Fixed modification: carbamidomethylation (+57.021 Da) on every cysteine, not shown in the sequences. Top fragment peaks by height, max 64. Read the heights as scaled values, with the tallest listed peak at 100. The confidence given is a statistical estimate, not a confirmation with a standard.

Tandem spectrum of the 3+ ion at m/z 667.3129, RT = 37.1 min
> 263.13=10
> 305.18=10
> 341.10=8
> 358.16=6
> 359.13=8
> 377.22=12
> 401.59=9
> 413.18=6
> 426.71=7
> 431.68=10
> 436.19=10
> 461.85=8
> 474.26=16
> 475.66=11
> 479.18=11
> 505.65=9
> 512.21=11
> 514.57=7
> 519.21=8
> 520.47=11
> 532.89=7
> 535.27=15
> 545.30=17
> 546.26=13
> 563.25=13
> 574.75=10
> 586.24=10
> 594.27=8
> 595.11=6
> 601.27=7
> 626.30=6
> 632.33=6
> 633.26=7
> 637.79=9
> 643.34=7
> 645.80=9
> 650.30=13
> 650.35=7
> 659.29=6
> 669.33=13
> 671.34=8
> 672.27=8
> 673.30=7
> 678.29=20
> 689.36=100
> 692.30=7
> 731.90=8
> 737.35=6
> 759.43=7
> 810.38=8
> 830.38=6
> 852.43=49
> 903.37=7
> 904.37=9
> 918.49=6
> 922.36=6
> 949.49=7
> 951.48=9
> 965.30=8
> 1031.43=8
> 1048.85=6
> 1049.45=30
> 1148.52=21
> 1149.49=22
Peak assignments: y4 at 474.26; y5 +A at 545.30; y6 +S at 632.33; y7 +G at 689.36; y8 +Y at 852.43; y8++ at 426.71; y9 +V at 951.48; b6 at 678.29; b10 at 1049.45; b11 +V at 1148.52; y7-H2O at 671.34; b9-H2O at 903.37; b10-H2O at 1031.43; GWD internal at 359.13
Shortlist:
* FTAGWDGGEQVYGSADIAR: 90%
Modifications: none
Precursor mass error: +4.8 ppm
Matched intensity: 41%
Bond coverage: 7 of 18
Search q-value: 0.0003
Species: Caulobacter vibrioides
Order not shown by the fragments: F1-D6, G7-Q10, D16-R19

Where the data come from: The sample was taken from Caulobacter vibrioides NA1000. Caulobacter vibrioides strains with mutated or truncated PcoB (outer membrane copper transporter) and PcoA were compared by proteomics of periplasmic/outer membrane fractions. The study asks how the PcoB N-terminal domain affects PcoA and PcoB abundance and stability. Conditions of this sample: strain: NA1000; medium: PYE. Peptides were generated by digestion with trypsin. Instrument = timsTOF Pro.